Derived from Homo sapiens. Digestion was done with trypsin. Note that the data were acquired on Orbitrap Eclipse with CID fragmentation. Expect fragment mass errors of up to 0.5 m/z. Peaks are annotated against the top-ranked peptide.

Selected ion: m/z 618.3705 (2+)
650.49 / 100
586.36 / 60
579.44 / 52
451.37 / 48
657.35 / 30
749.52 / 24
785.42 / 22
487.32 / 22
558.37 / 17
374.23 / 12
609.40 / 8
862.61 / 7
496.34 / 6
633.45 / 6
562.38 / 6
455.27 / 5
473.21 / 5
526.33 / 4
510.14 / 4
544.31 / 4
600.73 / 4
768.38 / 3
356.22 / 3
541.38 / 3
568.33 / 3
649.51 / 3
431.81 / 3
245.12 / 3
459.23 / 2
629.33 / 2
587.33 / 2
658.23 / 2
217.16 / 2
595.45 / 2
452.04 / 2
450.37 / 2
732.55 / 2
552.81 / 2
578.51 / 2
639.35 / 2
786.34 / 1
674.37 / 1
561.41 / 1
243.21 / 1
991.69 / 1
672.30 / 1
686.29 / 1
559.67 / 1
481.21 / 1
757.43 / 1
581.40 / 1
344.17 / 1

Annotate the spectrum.
b2+ 245.12
b3-H2O+ 356.22
b3+ 374.23
y5++ 431.81
y1+ 451.37
a4+ 459.23
b4+ 487.32
y6++ 496.34
a5+ 558.37
y2-NH3+ 562.38
b5-H2O+ 568.33
y2+ 579.44
b5+ 586.36
b5+ iso1 587.33
prec-H2O++ 609.40
a6+ 629.33
y3-NH3+ 633.45
y3+ 650.49
b6+ 657.35
b6+ iso1 658.23
y4+ 749.52
b7-NH3+ 768.38
b7+ 785.42
b7+ iso1 786.34
y5+ 862.61

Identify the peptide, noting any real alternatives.
MLELVAQK[+304.2071]
P(correct): 0.99
Not ruled out: n/a

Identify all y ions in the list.
y1, y2, y3, y4, y5 and y6.

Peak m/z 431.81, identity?
The signal at m/z 431.81 corresponds to y5++, namely the last 5 residues (LVAQK), charge 2+.